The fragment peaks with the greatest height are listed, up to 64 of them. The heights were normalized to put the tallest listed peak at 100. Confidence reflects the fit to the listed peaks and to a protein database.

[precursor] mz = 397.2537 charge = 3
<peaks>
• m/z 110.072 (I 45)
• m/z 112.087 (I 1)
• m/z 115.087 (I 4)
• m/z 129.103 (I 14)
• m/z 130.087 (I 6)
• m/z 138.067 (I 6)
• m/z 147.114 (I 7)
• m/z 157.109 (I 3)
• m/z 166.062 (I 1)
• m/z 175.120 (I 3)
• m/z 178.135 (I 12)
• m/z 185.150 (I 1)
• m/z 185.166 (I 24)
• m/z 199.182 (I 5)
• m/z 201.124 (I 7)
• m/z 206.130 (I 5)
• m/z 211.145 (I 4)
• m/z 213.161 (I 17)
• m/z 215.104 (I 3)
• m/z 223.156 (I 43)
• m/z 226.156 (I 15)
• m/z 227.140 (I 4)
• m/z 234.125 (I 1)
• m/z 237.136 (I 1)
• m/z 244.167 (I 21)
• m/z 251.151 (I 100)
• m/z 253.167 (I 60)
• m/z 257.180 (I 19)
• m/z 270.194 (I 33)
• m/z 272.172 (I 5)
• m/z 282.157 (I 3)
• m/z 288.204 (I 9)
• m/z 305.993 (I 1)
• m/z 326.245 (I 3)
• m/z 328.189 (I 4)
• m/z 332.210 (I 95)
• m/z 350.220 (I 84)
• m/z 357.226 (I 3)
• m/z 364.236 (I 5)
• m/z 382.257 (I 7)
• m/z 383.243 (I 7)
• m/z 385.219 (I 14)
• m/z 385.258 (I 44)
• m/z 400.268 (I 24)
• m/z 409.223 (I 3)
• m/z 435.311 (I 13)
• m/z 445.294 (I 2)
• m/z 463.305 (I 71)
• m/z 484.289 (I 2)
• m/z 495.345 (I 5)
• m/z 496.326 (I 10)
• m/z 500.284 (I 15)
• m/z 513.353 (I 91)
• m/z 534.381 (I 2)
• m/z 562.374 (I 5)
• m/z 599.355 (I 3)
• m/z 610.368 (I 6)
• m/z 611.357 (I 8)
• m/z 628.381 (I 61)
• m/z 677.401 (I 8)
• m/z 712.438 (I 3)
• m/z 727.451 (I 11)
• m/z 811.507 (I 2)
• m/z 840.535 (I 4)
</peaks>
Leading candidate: HLVLVDLRPK
How sure: 99%
Chemical formula: C55H96N16O13 | Explained intensity: 81% | Taxon: Homo sapiens | Neutral mass: 1188.739 Da | Residues the ladder does not order: H1-L2
Assignments: 110.072 = immonium H, 112.087 = immonium R-NH3, 129.103 = y1-H2O, 130.087 = y1-NH3, 147.114 = y1, 185.166 = int LV-CO, 213.161 = int LV, 215.104 = int VD, 223.156 = a2, 226.156 = y2-H2O, 227.140 = y2-NH3, 244.167 = y2, 251.151 = b2, 257.180 = y4++, 270.194 = int LR, 326.245 = int LVL, 328.189 = int LVD, 332.210 = b3-H2O, 350.220 = b3, 382.257 = y3-H2O, 383.243 = y3-NH3, 385.219 = int DLR, 400.268 = y3, 435.311 = a4, 445.294 = b4-H2O, 463.305 = b4, 484.289 = int VDLR, 495.345 = y4-H2O, 496.326 = y4-NH3, 513.353 = y4, 534.381 = a5, 562.374 = b5, 610.368 = y5-H2O, 611.357 = y5-NH3, 628.381 = y5, 677.401 = b6, 727.451 = y6, 840.535 = y7

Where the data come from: Sampled organism(s): Homo sapiens. Precursors were fragmented using HCD.